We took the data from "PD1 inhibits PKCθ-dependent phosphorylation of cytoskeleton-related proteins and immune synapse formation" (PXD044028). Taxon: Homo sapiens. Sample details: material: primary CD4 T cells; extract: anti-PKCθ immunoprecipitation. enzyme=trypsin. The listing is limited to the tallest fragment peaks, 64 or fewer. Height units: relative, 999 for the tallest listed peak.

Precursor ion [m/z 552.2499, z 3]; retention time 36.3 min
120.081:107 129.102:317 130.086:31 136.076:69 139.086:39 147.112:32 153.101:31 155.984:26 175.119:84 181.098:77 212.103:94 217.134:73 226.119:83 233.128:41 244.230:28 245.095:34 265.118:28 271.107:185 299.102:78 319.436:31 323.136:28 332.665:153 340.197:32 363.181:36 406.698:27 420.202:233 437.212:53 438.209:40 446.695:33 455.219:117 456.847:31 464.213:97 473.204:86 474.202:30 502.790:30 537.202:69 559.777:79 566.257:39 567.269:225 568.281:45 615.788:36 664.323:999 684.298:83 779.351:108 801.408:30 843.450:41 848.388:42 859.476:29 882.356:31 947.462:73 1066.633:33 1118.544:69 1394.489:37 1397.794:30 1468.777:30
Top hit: M[Oxidation]PYEPNKDPFGGMR (99%)
Mods: oxidation on M1; Theoretical neutral mass: 1653.7279 Da; Share of listed intensity explained: 58%; Protein: AT-rich interactive domain-containing protein 1B (ARID1B, Q8NFD5); Location: 1343-1356; Residues the ladder does not order: M1-P2, Y3-E4, P5-K7, G12-M13
Peak assignments:
ion	m/z
y1	175.119
y3	363.181
y4	420.202
y5	567.269
y6	664.323
y6^2	332.665
y7	779.351
y10	1118.544
y10^2	559.777
b2	245.095
b4	537.202
y11-NH3^2	615.788
b2-CH4SO	181.098
b4-CH4SO	473.204
b6-CH4SO	684.298
int. PN	212.103
int. PNK	340.197
immonium F	120.081
immonium Y	136.076